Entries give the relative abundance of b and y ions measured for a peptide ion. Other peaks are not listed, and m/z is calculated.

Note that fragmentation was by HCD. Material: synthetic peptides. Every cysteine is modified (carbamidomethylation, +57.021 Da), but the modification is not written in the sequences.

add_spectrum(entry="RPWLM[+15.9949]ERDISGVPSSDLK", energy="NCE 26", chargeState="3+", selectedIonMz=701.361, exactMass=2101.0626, mass_to_charge=np.array([147.113, 254.161, 260.197, 493.255, 550.769, 637.341, 646.341, 679.338, 701.862, 728.872, 802.430, 820.914, 889.463, 921.944, 924.962, 973.488, 978.486, 1002.547]), abundance=np.array([18.9, 2.8, 49.5, 2.8, 6.9, 3.0, 11.3, 2.7, 30.0, 28.6, 1.5, 2.8, 2.4, 100.0, 1.4, 5.4, 17.6, 3.1]), label=["y1", "b2", "y2", "b7 2+", "b8 2+", "y12 2+", "y6", "b11 2+", "y13 2+", "b12 2+", "y8", "b14 2+", "y9", "b16 2+", "y16 2+", "y17 2+", "b17 2+", "y10"])

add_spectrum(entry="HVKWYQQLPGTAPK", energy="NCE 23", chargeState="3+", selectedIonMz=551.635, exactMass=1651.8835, mass_to_charge=np.array([147.113, 237.135, 244.166, 285.666, 315.203, 342.208, 357.690, 421.719, 470.267, 473.272, 485.748, 542.290, 551.798, 570.325, 590.817, 619.327, 669.851, 683.409, 705.370, 708.885, 714.372, 758.420, 811.467, 842.431, 1083.573]), abundance=np.array([4.5, 7.1, 14.4, 10.1, 1.9, 1.8, 1.2, 5.1, 1.6, 2.7, 12.0, 43.1, 100.0, 60.5, 1.2, 1.7, 2.2, 9.1, 9.3, 10.5, 4.1, 6.9, 7.0, 1.9, 2.3]), label=["y1", "b2", "y2", "y6 2+", "y3", "y7 2+", "b5 2+", "b6 2+", "y9 2+", "y5", "b7 2+", "b8 2+", "y10 2+", "y6", "b9 2+", "b10 2+", "b11 2+", "y7", "b12 2+", "y12 2+", "b5", "y13 2+", "y8", "b6", "b8"])

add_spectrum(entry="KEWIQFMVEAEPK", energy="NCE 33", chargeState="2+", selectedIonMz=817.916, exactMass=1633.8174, mass_to_charge=np.array([147.113, 244.166, 258.145, 373.208, 416.721, 482.241, 531.776, 557.308, 573.288, 596.297, 596.308, 672.356, 685.367, 803.397, 832.435, 950.465, 963.476, 1078.524, 1191.587, 1191.608, 1262.624, 1377.687, 1391.666, 1488.719, 1506.730]), abundance=np.array([12.0, 100.0, 11.8, 3.4, 0.4, 1.5, 0.7, 9.7, 10.4, 0.7, 0.7, 8.1, 4.4, 9.7, 5.0, 15.7, 5.8, 17.6, 12.5, 12.5, 3.9, 8.0, 6.1, 0.6, 3.5]), label=["y1", "y2", "b2", "y3", "b6 2+", "b7 2+", "b8 2+", "b4", "y5", "b9 2+", "y10 2+", "y6", "b5", "y7", "b6", "y8", "b7", "y9", "b9", "y10", "b10", "y11", "b11", "b12", "y12"])

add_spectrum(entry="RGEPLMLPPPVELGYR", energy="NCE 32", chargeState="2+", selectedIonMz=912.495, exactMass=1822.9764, mass_to_charge=np.array([175.119, 343.172, 447.747, 508.288, 684.350, 797.434, 894.487, 930.504, 1027.557, 1140.641, 1187.661, 1271.682, 1316.703, 1481.818, 1667.883]), abundance=np.array([36.8, 58.0, 11.7, 71.3, 16.6, 75.1, 20.3, 9.4, 100.0, 14.8, 13.4, 10.6, 25.3, 71.9, 18.3]), label=["y1", "b3", "b8 2+", "y4", "b6", "b7", "b8", "y8", "y9", "y10", "b11", "y11", "b12", "y13", "y15"])

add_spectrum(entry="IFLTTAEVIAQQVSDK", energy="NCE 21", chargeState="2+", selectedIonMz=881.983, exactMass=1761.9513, mass_to_charge=np.array([147.113, 261.160, 349.172, 704.357, 775.394, 888.479, 987.547, 988.571, 1116.589, 1187.627, 1414.794]), abundance=np.array([21.5, 31.2, 36.7, 38.4, 100.0, 51.0, 46.7, 36.2, 37.7, 46.2, 30.7]), label=["y1", "b2", "y3", "y6", "y7", "y8", "y9", "b9", "y10", "y11", "b13"])

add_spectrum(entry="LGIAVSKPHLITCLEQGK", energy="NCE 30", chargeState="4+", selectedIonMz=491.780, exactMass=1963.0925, mass_to_charge=np.array([147.113, 171.113, 204.134, 284.197, 332.193, 355.234, 367.679, 418.203, 452.274, 461.235, 508.816, 560.975, 565.358, 574.320, 599.816, 615.882, 617.677, 648.342, 695.897, 734.350, 755.906, 805.440, 835.398, 840.959]), abundance=np.array([100.0, 95.1, 52.4, 33.3, 55.0, 25.1, 11.4, 14.0, 47.2, 91.9, 48.9, 20.8, 23.5, 73.6, 14.2, 29.5, 42.3, 34.4, 27.7, 40.3, 56.9, 38.0, 63.8, 63.8]), label=["y1", "b2", "y2", "b3", "y3", "b4", "y6 2+", "y7 2+", "b9 2+", "y4", "b10 2+", "y15 3+", "b11 2+", "y5", "y10 2+", "b12 2+", "y17 3+", "y11 2+", "b13 2+", "y6", "y13 2+", "y14 2+", "y7", "y15 2+"])

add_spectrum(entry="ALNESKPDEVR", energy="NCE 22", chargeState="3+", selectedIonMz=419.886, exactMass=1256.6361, mass_to_charge=np.array([175.119, 185.128, 274.187, 299.171, 308.158, 372.206, 403.230, 415.722, 480.243, 537.265, 593.807, 615.310, 743.405, 830.437]), abundance=np.array([0.9, 12.7, 2.7, 1.0, 1.7, 0.6, 0.8, 7.1, 7.3, 100.0, 7.2, 9.3, 0.7, 2.1]), label=["y1", "b2", "y2", "b3", "y5 2+", "y6 2+", "y3", "y7 2+", "y8 2+", "y9 2+", "y10 2+", "y5", "y6", "y7"])

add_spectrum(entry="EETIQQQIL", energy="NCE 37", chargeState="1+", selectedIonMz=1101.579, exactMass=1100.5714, mass_to_charge=np.array([132.102, 245.186, 259.092, 360.140, 473.224, 601.283]), abundance=np.array([13.1, 15.3, 85.6, 100.0, 13.0, 7.2]), label=["y1", "y2", "b2", "b3", "b4", "b5"])

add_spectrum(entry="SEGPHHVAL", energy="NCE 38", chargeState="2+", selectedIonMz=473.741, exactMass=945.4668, mass_to_charge=np.array([132.102, 203.139, 217.082, 274.103, 323.141, 365.703, 372.675, 439.266, 508.215, 576.325, 645.274, 730.399, 744.342]), abundance=np.array([90.6, 42.1, 44.4, 8.1, 14.8, 7.7, 10.4, 15.1, 17.8, 9.5, 100.0, 8.3, 12.5]), label=["y1", "y2", "b2", "b3", "b6 2+", "y7 2+", "b7 2+", "y4", "b5", "y5", "b6", "y7", "b7"])